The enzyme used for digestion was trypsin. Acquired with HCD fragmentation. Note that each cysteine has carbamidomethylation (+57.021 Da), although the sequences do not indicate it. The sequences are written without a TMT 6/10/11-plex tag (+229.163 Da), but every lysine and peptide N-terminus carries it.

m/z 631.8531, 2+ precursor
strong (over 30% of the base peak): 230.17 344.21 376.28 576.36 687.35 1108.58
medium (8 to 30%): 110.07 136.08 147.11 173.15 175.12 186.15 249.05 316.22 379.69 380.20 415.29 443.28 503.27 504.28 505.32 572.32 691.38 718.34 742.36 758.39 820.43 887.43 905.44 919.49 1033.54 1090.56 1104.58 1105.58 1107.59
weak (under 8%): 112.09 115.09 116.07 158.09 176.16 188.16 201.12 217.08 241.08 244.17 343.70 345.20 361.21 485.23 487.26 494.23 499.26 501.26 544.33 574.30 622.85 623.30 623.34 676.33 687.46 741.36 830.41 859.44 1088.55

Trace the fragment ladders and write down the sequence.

The precursor is at m/z 631.8531, its charge is 2+, and its neutral mass is 1261.692 Da.

The y series goes from the C-terminus, and its starting value is water plus a proton (19.018):
y1 376.28: +357.26 = K(+229.16)
y2 505.32: +129.04 = E
y3 576.36: +71.04 = A
y4 691.38: +115.02 = D
y5 820.43: +129.05 = E
y6 919.49: +99.06 = V
Gap from the last y ion to MH+: 343.21 = N with the terminal +229.16

The b series is read from the N-terminus and starts from a proton (1.007):
b1 344.21: +343.20 = N with the terminal +229.16
b2 443.28: +99.07 = V
b3 572.32: +129.04 = E
b4 687.35: +115.03 = D
b5 758.39: +71.04 = A
b6 887.43: +129.04 = E
The whole peptide (MH+ - H2O) lies 357.26 above the last b ion, matching K(+229.16)

Matched to NVEDAEK, 1261.692 Da calc.

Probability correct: 99%
Assigned peaks: 376.28 y1; 505.32 y2; 576.36 y3; 691.38 y4; 820.43 y5; 919.49 y6; 344.21 b1; 443.28 b2; 572.32 b3; 687.35 b4; 758.39 b5; 887.43 b6; 741.36 b5-NH3; 316.22 a1; 415.29 a2; 544.33 a3; 859.44 a6; 622.85 precursor-H2O²⁺; 623.34 precursor-NH3²⁺; 230.17 whole tag